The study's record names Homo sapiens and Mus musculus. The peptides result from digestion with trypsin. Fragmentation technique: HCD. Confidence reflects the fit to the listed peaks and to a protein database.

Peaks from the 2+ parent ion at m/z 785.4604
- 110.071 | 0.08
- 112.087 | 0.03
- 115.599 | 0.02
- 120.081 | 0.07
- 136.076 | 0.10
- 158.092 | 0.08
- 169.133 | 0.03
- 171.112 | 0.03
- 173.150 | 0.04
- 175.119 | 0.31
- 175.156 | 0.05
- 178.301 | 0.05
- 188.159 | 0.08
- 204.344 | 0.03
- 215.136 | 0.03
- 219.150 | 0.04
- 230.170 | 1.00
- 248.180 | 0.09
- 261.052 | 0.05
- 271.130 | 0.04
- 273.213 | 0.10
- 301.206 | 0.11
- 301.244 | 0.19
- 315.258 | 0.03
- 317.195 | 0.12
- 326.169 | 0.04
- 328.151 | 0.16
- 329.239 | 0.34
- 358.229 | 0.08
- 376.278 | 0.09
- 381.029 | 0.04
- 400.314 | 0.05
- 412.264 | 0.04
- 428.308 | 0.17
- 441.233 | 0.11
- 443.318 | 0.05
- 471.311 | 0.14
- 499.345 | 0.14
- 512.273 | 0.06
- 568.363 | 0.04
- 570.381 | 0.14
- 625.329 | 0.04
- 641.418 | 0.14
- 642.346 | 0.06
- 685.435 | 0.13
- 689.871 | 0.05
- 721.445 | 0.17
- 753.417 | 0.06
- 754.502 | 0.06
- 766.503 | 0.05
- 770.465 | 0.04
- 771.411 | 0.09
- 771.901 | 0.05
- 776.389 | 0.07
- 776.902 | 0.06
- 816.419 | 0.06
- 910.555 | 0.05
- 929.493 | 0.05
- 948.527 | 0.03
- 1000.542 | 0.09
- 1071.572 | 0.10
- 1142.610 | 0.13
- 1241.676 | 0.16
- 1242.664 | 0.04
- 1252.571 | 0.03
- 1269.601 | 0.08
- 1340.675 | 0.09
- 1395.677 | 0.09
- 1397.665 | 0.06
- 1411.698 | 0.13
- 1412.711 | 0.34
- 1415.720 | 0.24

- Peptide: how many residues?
  A total of 14 residues.

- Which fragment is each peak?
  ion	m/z
y1	175.119
y3	317.195
y8	816.419
y9	929.493
y10	1000.542
y11	1071.572
y12	1142.610
y13	1241.676
b1	329.239
b2	428.308
b3	499.345
b4	570.381
b5	641.418
b6	754.502
y1-NH3	158.092
y6-NH3	625.329
b8-H2O	910.555
a1	301.244
a2	400.314
int PVE	326.169
R-NH3 immonium	112.087
tag ion	230.170

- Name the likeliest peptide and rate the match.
  (+229.16)-VVAAALSSPVEAAR 99%

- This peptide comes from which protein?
  Putative gag-pol protein (gag-pol, A0A346I7J8, Mus musculus), residues 753 to 766; it is shared, with other genes numbering 7.

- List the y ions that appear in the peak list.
  y1, y3, y8, y9, y10, y11, y12 and y13.